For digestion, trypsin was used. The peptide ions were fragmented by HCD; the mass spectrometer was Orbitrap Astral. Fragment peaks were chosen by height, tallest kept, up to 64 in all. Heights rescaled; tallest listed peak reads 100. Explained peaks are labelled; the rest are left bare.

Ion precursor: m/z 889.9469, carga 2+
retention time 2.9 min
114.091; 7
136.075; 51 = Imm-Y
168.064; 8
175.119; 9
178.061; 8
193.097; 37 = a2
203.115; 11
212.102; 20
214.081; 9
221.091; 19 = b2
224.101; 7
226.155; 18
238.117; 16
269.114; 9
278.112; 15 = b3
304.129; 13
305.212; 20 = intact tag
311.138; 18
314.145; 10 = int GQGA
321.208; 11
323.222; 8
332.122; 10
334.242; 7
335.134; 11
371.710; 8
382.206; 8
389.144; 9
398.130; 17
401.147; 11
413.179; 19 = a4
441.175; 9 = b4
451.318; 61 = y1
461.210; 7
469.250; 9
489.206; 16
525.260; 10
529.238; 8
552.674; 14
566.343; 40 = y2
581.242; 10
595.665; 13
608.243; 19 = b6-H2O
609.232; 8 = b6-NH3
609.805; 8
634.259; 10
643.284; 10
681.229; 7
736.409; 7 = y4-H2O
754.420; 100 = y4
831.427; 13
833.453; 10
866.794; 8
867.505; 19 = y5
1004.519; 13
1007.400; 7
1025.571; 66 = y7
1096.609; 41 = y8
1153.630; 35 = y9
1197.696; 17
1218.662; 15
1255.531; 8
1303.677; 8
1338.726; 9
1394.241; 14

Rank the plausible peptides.
GYGYGQGAGTLSTDK(tmtpro) (very strong)

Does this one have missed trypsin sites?
None were missed.

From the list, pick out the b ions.
b2, b3 and b4.

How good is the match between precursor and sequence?
Since the calculated m/z is 889.9476, the error works out to -0.8 ppm.